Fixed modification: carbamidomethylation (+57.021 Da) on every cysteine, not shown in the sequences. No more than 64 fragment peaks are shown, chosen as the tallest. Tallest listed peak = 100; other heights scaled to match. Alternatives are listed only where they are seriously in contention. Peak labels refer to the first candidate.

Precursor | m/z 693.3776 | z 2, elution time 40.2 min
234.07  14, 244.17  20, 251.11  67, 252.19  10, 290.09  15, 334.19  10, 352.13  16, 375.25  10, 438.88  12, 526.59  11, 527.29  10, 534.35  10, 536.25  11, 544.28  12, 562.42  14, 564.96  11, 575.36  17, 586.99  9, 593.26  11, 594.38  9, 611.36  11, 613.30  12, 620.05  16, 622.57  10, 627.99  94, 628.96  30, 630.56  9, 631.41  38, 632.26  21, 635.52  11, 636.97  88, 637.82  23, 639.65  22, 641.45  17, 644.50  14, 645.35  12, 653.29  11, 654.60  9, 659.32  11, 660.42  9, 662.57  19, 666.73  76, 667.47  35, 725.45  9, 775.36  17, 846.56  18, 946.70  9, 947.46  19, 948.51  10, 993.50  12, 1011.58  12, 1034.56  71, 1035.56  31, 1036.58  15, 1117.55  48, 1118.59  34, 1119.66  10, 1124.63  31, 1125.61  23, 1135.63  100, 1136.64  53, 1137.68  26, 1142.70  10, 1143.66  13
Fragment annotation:
| m/z | ion |
|---|---|
| 244.17 | y2 +PK |
| 375.25 | y3 +M |
| 575.36 | y5 +TV |
| 775.36 | y7 +TV |
| 846.56 | y8 +A |
| 947.46 | y9 +T |
| 1034.56 | y10 +S |
| 1135.63 | y11 +T |
| 636.97 | y12^2+ +H |
| 251.11 | b2 +IH |
| 352.13 | b3 +T |
| 611.36 | b6 +STA |
| 1011.58 | b10 |
| 1142.70 | b11 +M |
| 334.19 | b3-18 |
| 593.26 | b6-18 |
| 993.50 | b10-18 |
| 1124.63 | b11-18 |
| 948.51 | y9 M+1 |
| 1035.56 | y10 M+1 |
| 1125.61 | b11-18 M+1 |
| 1136.64 | y11 M+1 |
Interpretation: IHTSTATVTVMPK
ID confidence: very strong
Modifications: none | Chemical formula: C60H104N16O19S | Monoisotopic mass: 1384.7384 Da | Error: +1.6 ppm | Explained intensity: 45% | Precursor neutral mass: 1384.741 Da | Order not shown by the fragments: T7-V8, T9-V10, P12-K13

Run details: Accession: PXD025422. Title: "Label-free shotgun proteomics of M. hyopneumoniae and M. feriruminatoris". Organisms in this study: Mesomycoplasma hyopneumoniae 232 and Mycoplasma feriruminatoris. Sample details: strain: 232; material: cells; medium: Hayflick medium without glucose with 0.5% sodium pyruvate; time: 48 h growth. Protein digestion was performed with trypsin. Measured on LTQ Orbitrap Velos (CID). Fragments were measured at unit resolution, so match them within 0.5 m/z.